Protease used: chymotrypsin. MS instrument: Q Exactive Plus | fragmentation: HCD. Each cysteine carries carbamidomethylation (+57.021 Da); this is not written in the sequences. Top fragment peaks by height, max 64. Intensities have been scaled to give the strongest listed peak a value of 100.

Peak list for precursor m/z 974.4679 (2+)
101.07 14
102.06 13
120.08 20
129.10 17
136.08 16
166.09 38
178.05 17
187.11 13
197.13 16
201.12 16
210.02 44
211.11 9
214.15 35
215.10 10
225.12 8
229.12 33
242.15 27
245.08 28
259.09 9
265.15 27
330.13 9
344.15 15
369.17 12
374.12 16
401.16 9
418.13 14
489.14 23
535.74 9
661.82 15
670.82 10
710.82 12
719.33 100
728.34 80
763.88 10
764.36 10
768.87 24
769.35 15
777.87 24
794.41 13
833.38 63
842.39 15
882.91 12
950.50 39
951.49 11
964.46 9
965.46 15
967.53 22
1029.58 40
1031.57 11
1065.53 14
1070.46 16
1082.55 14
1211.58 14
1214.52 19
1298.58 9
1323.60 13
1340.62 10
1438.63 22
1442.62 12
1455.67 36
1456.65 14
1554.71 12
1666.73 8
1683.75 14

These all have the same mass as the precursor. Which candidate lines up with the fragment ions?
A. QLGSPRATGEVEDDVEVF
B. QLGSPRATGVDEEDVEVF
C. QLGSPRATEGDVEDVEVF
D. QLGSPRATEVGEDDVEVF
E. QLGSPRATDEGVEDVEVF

B, that is, QLGSPRATGVDEEDVEVF. Matched b and y ion counts: 11 for A, 14 for B, 12 for C, 11 for D and 12 for E.

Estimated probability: 99%
Interpreted peaks:
* 101.07 = a1
* 102.06 = Imm-E
* 120.08 = Imm-F
* 166.09 = y1
* 187.11 = VD-CO internal
* 201.12 = VE-CO internal
* 211.11 = VE-H2O internal
* 214.15 = a2
* 215.10 = VD internal
* 225.12 = b2-NH3
* 229.12 = VE internal
* 242.15 = b2
* 245.08 = DE internal
* 259.09 = EE internal
* 265.15 = y2
* 344.15 = VDE internal
* 369.17 = b4-NH3
* 374.12 = DEE internal
* 401.16 = GVDE internal
* 489.14 = DEED internal
* 661.82 = b13-H2O^2+
* 670.82 = b13^2+
* 719.33 = y6-H2O
* 728.34 = b14^2+
* 768.87 = b15-H2O^2+
* 769.35 = b15-NH3^2+
* 777.87 = b15^2+
* 794.41 = b8-NH3
* 833.38 = b16-H2O^2+
* 842.39 = b16^2+
* 882.91 = b17-H2O^2+
* 950.50 = b10-NH3
* 965.46 = parent-H2O^2+
* 967.53 = b10
* 1065.53 = b11-NH3
* 1082.55 = b11
* 1211.58 = b12
* 1323.60 = b13-NH3
* 1340.62 = b13
* 1438.63 = b14-NH3
* 1455.67 = b14
* 1554.71 = b15
* 1666.73 = b16-NH3
* 1683.75 = b16